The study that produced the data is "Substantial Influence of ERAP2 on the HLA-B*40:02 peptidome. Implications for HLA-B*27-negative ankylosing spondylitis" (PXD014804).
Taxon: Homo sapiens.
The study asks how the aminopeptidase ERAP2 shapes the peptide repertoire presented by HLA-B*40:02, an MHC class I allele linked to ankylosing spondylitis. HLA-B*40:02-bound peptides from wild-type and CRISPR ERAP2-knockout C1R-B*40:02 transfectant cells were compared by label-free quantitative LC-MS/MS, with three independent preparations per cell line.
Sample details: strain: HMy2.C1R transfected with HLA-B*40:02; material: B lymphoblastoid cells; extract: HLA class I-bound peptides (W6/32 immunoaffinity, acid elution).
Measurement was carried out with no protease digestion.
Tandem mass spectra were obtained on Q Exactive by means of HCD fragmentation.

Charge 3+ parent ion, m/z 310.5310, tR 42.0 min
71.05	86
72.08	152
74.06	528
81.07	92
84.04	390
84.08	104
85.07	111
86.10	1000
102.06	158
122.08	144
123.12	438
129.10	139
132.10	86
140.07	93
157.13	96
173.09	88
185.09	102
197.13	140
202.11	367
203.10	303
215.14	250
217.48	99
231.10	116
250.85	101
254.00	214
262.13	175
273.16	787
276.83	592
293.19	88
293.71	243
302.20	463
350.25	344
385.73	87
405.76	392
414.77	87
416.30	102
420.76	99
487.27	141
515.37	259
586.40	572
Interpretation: TELAVRKL
Reliability: 98%
Modifications: none; Elemental formula: C41H76N12O12; Calculated monoisotopic mass: 928.5706 Da; Explained intensity: 49%; Organism: Homo sapiens; Precursor neutral mass: 928.571 Da; Order taken from the database: R6-K7
What each peak is: 132.10 y_1; 416.30 y_3; 515.37 y_4; 586.40 y_5; 293.71 y_5++; 350.25 y_6++; 414.77 y_7++; 231.10 b_2; 405.76 y_7-H2O++; 74.06 a_1; 203.10 a_2; 72.08 Imm-V; 84.04 Imm-E-H2O; 84.08 Imm-K-NH3; 86.10 Imm-L/I; 102.06 Imm-E